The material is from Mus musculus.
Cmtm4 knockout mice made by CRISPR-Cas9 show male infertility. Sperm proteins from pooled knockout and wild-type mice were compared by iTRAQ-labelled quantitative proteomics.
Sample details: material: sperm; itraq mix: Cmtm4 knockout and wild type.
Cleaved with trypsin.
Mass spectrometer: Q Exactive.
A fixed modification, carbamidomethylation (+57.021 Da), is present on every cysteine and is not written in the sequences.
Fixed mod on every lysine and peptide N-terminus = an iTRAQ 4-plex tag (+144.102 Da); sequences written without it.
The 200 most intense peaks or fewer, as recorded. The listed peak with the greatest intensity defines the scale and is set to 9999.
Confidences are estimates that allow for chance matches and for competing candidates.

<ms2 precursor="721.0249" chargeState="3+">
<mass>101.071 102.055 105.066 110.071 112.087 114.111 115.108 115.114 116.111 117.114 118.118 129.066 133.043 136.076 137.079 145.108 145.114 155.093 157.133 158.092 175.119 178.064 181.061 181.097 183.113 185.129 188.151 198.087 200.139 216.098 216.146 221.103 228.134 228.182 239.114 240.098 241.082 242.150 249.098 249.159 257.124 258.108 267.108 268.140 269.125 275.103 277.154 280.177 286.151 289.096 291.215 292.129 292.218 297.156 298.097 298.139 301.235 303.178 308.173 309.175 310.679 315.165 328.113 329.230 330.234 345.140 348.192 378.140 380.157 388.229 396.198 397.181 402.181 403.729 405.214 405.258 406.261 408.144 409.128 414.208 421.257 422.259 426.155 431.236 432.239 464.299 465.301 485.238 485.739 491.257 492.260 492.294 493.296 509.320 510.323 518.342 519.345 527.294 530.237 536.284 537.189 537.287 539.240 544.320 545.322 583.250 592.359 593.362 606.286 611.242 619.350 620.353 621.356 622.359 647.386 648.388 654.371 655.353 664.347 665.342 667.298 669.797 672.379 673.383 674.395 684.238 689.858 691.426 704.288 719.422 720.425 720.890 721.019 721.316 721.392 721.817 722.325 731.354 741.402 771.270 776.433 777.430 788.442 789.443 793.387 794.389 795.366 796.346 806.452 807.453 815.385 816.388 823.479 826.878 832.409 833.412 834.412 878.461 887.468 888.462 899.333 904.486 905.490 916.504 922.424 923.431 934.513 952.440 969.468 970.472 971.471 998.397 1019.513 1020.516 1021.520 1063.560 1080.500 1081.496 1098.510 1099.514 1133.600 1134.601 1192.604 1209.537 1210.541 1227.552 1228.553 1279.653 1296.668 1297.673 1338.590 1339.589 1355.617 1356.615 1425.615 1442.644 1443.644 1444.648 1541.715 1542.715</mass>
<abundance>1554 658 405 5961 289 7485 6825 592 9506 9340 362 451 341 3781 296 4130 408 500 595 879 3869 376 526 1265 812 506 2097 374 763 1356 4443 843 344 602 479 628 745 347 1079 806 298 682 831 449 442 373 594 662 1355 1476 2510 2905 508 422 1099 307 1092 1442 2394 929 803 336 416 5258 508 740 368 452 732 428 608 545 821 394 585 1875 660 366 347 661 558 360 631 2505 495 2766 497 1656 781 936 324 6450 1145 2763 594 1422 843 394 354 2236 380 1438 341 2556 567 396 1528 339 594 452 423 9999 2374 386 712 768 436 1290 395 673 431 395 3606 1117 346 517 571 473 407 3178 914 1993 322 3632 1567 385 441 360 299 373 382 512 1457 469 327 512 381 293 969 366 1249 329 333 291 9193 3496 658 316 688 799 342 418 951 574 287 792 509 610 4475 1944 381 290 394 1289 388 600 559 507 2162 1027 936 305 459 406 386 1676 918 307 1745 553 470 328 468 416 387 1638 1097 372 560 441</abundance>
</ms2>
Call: ALYQVSQEEHCQLQQR - 99%
Mods: only the fixed ones
Calculated mass: 2160.0504 Da
Intensity explained: 73%
Bond coverage: 15 of 15
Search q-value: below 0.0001
Protein match: Coiled-coil domain-containing protein 136 (Ccdc136, Q3TVA9)
Location: 860-875
Neutral mass: 2160.053 Da
Stretches of unproven order: none
Interpreted peaks:
y(1): 175.119
y(2): 303.178
y(3): 431.236
y(4): 544.320
y(5): 672.379
y(6): 832.409
y(7): 969.468
y(7)++: 485.238
y(8): 1098.510
y(9): 1227.552
y(10): 1355.617
y(11): 1442.644
y(12): 1541.715
b(1): 216.146
b(2): 329.230
b(3): 492.294
b(4): 620.353
b(5): 719.422
b(6): 806.452
b(7): 934.513
b(8): 1063.560
b(9): 1192.604
y(1)-NH3: 158.092
y(2)-NH3: 286.151
y(3)-NH3: 414.208
y(4)-NH3: 527.294
y(5)-NH3: 655.353
y(6)-NH3: 815.385
y(7)-NH3: 952.440
y(8)-H2O: 1080.500
y(9)-H2O: 1209.537
y(10)-NH3: 1338.590
y(10)-NH3++: 669.797
y(11)-NH3: 1425.615
y(13)-NH3++: 826.878
b(6)-H2O: 788.442
b(7)-H2O: 916.504
a(1): 188.151
a(2): 301.235
a(3): 464.299
a(4): 592.359
a(5): 691.426
prec+++: 721.019
SQ-H2O internal: 198.087
QV-CO internal: 200.139
SQ internal: 216.098
QV internal: 228.134
EH-CO internal: 239.114
QE-H2O internal: 240.098
QL internal: 242.150
EH-H2O internal: 249.098
LY-CO internal: 249.159
QQ internal: 257.124
QE internal: 258.108
EH internal: 267.108
LY internal: 277.154
CQ internal: 289.096
YQ internal: 292.129
QVS-H2O internal: 297.156
HC internal: 298.097
QVS internal: 315.165
SQE internal: 345.140
CQL internal: 402.181
LYQ internal: 405.214
HCQ internal: 426.155
CQLQ internal: 530.237
HCQL internal: 539.240
imm(Q): 101.071
imm(E): 102.055
imm(H): 110.071
imm(R-NH3): 112.087
imm(C(cam)): 133.043
imm(Y): 136.076
tag ion: 145.108
reporter ion: 114.111
reporter ion: 115.108
reporter ion: 115.114
reporter ion: 116.111
reporter ion: 117.114
reporter ion isotope: 118.118
imm(Y) isotope: 137.079
b(2) isotope: 330.234
y(3) isotope: 432.239
a(3) isotope: 465.301
y(7)++ isotope: 485.739
b(3) isotope: 493.296
y(4) isotope: 545.322
a(4) isotope: 593.362
b(4) isotope: 621.356
b(4) 2nd isotope: 622.359
y(5) isotope: 673.383
b(5) isotope: 720.425
b(6)-H2O isotope: 789.443
b(6) isotope: 807.453
y(6)-NH3 isotope: 816.388
y(6) isotope: 833.412
y(6) 2nd isotope: 834.412
y(7) isotope: 970.472
y(7) 2nd isotope: 971.471
y(8)-H2O isotope: 1081.496
y(8) isotope: 1099.514
y(9)-H2O isotope: 1210.541
y(9) isotope: 1228.553
y(10)-NH3 isotope: 1339.589
y(10) isotope: 1356.615
y(11) isotope: 1443.644
y(11) 2nd isotope: 1444.648
y(12) isotope: 1542.715